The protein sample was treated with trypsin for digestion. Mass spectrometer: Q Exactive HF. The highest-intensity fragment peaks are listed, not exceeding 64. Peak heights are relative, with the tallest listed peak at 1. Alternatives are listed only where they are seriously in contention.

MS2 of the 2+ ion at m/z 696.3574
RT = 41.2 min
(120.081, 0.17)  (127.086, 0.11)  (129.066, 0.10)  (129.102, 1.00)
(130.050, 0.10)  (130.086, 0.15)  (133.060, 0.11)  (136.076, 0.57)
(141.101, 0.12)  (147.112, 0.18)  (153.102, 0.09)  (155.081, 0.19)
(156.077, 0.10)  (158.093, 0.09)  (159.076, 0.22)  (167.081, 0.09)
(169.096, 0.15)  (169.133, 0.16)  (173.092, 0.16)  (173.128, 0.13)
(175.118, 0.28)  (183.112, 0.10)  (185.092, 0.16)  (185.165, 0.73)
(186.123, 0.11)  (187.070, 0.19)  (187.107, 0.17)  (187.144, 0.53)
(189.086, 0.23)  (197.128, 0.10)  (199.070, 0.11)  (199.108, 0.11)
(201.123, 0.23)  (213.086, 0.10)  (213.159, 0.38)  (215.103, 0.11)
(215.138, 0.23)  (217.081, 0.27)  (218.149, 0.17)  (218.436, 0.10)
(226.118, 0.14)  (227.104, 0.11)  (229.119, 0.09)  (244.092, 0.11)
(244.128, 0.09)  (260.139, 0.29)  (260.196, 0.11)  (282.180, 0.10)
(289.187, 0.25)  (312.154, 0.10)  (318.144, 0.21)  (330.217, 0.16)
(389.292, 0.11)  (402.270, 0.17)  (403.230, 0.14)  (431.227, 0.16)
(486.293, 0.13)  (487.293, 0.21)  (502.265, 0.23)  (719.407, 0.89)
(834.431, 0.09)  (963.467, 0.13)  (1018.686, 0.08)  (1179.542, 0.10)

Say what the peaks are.
129.102 (y(1)-H2O), 719.407 (y(7)), 185.165 (a(2)), 136.076 (imm. Y), 213.159 (b(2)), 289.187 (y(3)), 502.265 (PGYIA internal), 201.123 (y(2)-NH3), 318.144 (PGY internal), 147.112 (y(1)), 218.149 (y(2)), 402.270 (y(4)), 431.227 (PGYI internal), 130.086 (y(1)-NH3), 963.467 (y(9)), 1179.542 (y(11)), 282.180 (b(3)-H2O), 834.431 (y(8))

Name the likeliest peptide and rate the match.
VLSEEDPGYIAAK
Conf.: 99%
Could also be: none

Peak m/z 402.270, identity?
The ion at m/z 402.270 is y(4), corresponding to the last 4 residues (IAAK), charge 1+.

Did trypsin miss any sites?
It has none.